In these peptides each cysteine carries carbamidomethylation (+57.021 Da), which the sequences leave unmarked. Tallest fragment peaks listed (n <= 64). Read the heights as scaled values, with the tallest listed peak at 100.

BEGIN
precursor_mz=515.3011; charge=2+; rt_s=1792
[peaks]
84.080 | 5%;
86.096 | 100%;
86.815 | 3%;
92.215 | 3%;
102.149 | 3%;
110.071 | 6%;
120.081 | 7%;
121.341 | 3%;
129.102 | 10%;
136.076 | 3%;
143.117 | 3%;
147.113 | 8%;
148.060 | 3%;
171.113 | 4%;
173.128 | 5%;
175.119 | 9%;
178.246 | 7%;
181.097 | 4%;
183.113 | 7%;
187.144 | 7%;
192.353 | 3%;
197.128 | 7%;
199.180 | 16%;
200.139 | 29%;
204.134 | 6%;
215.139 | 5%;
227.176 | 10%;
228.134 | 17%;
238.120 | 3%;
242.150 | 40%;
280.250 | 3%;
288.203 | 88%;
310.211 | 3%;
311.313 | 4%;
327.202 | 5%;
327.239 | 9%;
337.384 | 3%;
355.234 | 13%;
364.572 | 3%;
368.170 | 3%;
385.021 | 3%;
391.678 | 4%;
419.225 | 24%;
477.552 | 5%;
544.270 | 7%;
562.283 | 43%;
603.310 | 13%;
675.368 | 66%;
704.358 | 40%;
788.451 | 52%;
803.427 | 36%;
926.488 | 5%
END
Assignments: 84.08: immonium K-17, 86.10: immonium L/I, 129.10: y1-18, 143.12: int. GI-28, 147.11: y1, 171.11: int. GI, 199.18: int. II-28, 204.13: y2, 227.18: int. II, 242.15: b3, 327.24: a4, 355.23: b4, 419.23: y4, 544.27: y5-18, 562.28: y5, 675.37: y6, 788.45: y7
Best candidate: AGIILE(+14.02)SQGK (0.90)
Matched intensity: 54%; Bond coverage: 6 of 9; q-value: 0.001; Neutral mass: 1028.588 Da; Residues whose order the peaks leave open: A1-I3, S7-Q8

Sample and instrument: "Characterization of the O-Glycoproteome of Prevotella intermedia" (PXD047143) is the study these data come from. In terms of species, the sample is from Prevotella intermedia ATCC 25611 = DSM 20706. Cleaved with trypsin. These spectra were measured on Orbitrap Fusion Lumos.